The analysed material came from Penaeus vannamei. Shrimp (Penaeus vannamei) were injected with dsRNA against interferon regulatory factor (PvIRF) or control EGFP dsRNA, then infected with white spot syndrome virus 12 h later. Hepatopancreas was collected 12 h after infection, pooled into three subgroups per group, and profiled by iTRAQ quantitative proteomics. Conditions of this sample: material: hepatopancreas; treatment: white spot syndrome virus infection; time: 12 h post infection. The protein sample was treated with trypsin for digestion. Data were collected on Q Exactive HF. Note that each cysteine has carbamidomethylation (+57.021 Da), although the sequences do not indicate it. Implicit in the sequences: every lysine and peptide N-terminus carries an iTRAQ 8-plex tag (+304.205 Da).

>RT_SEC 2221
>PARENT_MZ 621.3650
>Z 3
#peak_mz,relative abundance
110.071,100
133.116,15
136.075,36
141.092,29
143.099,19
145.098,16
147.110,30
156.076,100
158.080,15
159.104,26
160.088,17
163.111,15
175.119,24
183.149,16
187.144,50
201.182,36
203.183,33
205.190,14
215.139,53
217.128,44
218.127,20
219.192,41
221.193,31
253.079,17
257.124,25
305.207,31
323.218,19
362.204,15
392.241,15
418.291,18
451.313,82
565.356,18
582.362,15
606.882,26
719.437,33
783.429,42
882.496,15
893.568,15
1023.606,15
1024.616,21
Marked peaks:
y1 156.076
y2 257.124
b1 392.241
b8(2+) 606.882
b10(2+) 719.437
immonium H 110.071
Peptide matches:
- SIVIRPLEPQPATH (uncertain, 55%)
Neutral mass: 1861.073 Da